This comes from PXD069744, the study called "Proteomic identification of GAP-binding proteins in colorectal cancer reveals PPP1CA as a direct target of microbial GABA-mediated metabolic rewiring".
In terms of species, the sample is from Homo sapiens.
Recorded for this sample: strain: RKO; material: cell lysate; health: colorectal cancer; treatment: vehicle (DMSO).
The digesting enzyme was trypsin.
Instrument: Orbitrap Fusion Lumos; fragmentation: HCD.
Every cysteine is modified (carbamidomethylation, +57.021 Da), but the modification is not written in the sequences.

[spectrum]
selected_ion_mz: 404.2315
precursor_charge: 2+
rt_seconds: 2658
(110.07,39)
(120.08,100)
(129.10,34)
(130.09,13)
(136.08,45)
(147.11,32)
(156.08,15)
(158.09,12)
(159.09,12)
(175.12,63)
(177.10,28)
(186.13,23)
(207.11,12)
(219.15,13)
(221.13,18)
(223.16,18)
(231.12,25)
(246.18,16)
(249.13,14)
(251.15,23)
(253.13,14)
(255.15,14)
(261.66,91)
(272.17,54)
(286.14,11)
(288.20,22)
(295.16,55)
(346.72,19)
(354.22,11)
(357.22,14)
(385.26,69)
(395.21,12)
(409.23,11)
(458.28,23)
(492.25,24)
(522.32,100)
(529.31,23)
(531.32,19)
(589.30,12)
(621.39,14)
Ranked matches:
* DLGLHPR (90%)
Modifications: none; Calculated mass: 806.4399 Da; Precursor mass error: +10.6 ppm; Intensity explained: 36%; Cleavages seen: 5 of 6; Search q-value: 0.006; Source protein: Disco-interacting protein 2 homolog C (DIP2C, Q9Y2E4); Position in protein: 1285-1291; Organism: Homo sapiens; Residues whose order the peaks leave open: L2-G3
Fragment matches:
  175.12 y1
  272.17 y2
  409.23 y3
  522.32 y4
  261.66 y4 2+
  346.72 y6 2+
  286.14 b3
  158.09 y1-NH3
  255.15 y2-NH3
  110.07 immonium H